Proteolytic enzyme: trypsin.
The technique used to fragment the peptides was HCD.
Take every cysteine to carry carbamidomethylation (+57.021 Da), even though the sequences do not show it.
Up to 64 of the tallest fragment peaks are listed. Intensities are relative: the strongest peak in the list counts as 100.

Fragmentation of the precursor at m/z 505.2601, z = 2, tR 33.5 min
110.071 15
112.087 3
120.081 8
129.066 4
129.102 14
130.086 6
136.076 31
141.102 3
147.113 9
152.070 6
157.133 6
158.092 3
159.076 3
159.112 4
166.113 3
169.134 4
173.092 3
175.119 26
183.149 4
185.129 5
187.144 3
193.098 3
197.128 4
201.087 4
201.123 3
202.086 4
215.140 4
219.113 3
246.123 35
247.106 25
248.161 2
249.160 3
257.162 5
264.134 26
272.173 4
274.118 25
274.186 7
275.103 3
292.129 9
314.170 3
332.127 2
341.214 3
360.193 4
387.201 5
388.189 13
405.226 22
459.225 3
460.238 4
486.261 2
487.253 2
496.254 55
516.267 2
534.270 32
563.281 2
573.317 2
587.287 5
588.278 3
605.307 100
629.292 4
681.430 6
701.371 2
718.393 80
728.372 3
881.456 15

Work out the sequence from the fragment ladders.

A neutral mass of 1008.506 Da follows from the precursor at m/z 505.2601 with charge 2+.

y series | from C-terminus | start H2O + H+ (19.018):
y1 175.119: +156.101 = R
y2 274.186: +99.067 = V
y3 405.226: +131.040 = M
y4 534.270: +129.044 = E
y5 605.307: +71.037 = A
y6 718.393: +113.086 = L/I
y7 881.456: +163.063 = Y
MH+ minus the last y ion: 128.06 = Q

The matched peptide is QYIAEMVR, calculated mass 1008.506 Da. The ladders do not distinguish L from I.

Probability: 99%
Annotated peaks: imm(R-NH3) (112.087) | imm(Y) (136.076) | int. IA-CO (157.133) | y1-NH3 (158.092) | int. AE-CO (173.092) | y1 (175.119) | int. IA (185.129) | int. AE (201.087) | y2-NH3 (257.162) | a2 (264.134) | b2-H2O (274.118) | y2 (274.186) | b2-NH3 (275.103) | b2 (292.129) | int. IAE (314.170) | int. AEM (332.127) | b3-H2O (387.201) | b3-NH3 (388.189) | y3 (405.226) | b4-NH3 (459.225) | prec-H2O++ (496.254) | y4 (534.270) | b5-H2O (587.287) | y5-NH3 (588.278) | y5 (605.307) | y6-NH3 (701.371) | y6 (718.393) | y7 (881.456)